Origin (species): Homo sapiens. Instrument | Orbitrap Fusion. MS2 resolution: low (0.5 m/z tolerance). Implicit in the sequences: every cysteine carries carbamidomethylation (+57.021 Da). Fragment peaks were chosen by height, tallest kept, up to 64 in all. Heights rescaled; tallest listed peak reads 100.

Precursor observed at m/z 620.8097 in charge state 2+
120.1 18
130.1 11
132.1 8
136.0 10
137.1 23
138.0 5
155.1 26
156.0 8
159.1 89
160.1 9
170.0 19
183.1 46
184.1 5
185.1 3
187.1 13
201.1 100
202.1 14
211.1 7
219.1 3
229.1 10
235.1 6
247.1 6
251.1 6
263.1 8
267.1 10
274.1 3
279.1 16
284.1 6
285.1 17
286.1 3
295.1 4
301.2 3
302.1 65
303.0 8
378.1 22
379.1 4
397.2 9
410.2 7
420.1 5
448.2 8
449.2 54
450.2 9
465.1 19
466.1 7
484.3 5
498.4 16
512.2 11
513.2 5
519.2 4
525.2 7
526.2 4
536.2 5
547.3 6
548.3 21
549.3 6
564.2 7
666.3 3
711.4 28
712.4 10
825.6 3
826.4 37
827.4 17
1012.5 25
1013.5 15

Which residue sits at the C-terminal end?
Lysine (K).

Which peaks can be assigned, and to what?
155.1	y(1) +K(+8.01)
302.1	y(2) +F
449.2	y(3) +F
548.3	y(4) +V
711.4	y(5) +Y
826.4	y(6) +D
1012.5	y(7) +W
229.1	b(2) +EV
137.1	y(1)-18
284.1	y(2)-18
285.1	y(2)-17
211.1	b(2)-18
397.2	b(3)-18
512.2	b(4)-18
201.1	a(2)
120.1	immonium F
136.0	immonium Y
159.1	immonium W
450.2	y(3) isotope
549.3	y(4) isotope
712.4	y(5) isotope
827.4	y(6) isotope
1013.5	y(7) isotope

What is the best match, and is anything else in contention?
#1 EVWDYVFFK(+8.01) - secure, 99%

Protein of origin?
Leucine--tRNA ligase, cytoplasmic (LARS1, Q9P2J5), residues 633 to 641.

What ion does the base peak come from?
The peak at m/z 201.1 is the ion a(2), which here means the first 2 residues (EV), charge 1+, minus CO.

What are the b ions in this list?
b2.

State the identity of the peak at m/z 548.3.
m/z 548.3 = y(4); the last 4 residues (VFFK), charge 1+.